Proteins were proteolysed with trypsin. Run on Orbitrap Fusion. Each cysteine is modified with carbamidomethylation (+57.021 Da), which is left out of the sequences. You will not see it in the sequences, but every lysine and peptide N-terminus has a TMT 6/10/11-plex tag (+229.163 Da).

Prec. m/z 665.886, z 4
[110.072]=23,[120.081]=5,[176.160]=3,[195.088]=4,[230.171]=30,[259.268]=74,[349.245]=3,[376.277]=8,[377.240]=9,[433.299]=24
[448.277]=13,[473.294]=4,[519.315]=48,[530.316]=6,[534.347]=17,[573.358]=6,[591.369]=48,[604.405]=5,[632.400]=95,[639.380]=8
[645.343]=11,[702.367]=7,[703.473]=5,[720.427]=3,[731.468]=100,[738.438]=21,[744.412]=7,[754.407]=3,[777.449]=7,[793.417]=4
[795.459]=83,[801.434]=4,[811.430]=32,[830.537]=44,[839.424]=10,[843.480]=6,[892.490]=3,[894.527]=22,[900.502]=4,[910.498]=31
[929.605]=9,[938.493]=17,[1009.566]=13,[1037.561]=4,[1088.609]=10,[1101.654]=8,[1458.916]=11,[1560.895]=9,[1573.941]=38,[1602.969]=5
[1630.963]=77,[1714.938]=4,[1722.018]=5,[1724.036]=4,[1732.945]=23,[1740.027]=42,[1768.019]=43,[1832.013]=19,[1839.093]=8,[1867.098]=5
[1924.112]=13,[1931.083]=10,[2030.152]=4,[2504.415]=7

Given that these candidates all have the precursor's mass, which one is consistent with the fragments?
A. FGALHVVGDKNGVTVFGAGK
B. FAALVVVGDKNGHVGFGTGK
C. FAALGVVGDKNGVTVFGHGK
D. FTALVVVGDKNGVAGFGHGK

The answer is B.

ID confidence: 90%
Annotation: imm(H) (110.072) | imm(F) (120.081) | int GH (195.088) | cleaved tag (230.171) | a1 (349.245) | y1 (376.277) | b1 (377.240) | y2 (433.299) | b2 (448.277) | int DK (473.294) | b3 (519.315) | int GDK (530.316) | y3 (534.347) | y4-H2O (573.358) | y4 (591.369) | a4 (604.405) | b4 (632.400) | a5 (703.473) | y5-H2O (720.427) | b5 (731.468) | y5 (738.438) | y6-H2O (777.449) | y6 (795.459) | b6 (830.537) | y7 (894.527) | b7 (929.605) | y9 (1088.609) | b9 (1101.654) | b10 (1458.916) | y13-NH3 (1714.938)